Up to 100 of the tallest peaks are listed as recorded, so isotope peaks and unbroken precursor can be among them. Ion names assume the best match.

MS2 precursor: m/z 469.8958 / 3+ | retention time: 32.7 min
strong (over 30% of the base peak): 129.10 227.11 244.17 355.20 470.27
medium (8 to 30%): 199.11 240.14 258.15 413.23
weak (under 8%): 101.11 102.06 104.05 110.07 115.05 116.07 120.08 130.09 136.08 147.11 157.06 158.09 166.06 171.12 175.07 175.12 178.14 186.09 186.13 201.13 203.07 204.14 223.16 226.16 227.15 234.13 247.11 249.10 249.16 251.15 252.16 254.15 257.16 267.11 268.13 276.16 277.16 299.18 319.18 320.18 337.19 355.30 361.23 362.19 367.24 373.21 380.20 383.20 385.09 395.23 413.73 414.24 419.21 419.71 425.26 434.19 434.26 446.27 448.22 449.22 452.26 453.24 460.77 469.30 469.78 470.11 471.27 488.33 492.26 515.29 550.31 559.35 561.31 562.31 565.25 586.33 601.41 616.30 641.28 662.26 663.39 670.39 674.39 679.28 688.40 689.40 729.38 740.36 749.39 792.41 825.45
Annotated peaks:
175.12  y1 +R
319.18  y3 +GS
565.25  y5 +MD
203.07  b2 +SD
616.30  b6
729.38  b7 +I
158.09  y1-17
662.26  y6-17
175.07  a2
101.11  immonium K
102.06  immonium E
104.05  immonium M
320.18  y3 13C
Peptide call: SDGKVEINMDGSR [good, 90%]
Chemical formula: C55H94N18O23S
Calculated mass: 1406.6460 Da
Error: +13.9 ppm
Protein: ABC-F family ATP-binding cassette domain-containing protein (RAK27_17765, A0AAW9KBI4)
Residues: 302-314
Organism: Carnobacterium maltaromaticum
Residues whose order the peaks leave open: S1-D2, G3-E6, M9-D10, G11-S12
Probably mixed in: HLEAVEIK (2+, m/z 469.78): y1 147.11, b2 251.15, b3 380.20, b5 550.31, y5 559.35, y6 688.40

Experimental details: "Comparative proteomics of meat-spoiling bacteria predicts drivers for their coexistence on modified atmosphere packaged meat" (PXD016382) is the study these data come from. The sample: material: bacterial cells; medium: meat simulation medium; time: exponential growth phase. The enzyme used for digestion was trypsin. Instrument: Q Exactive HF-X, HCD.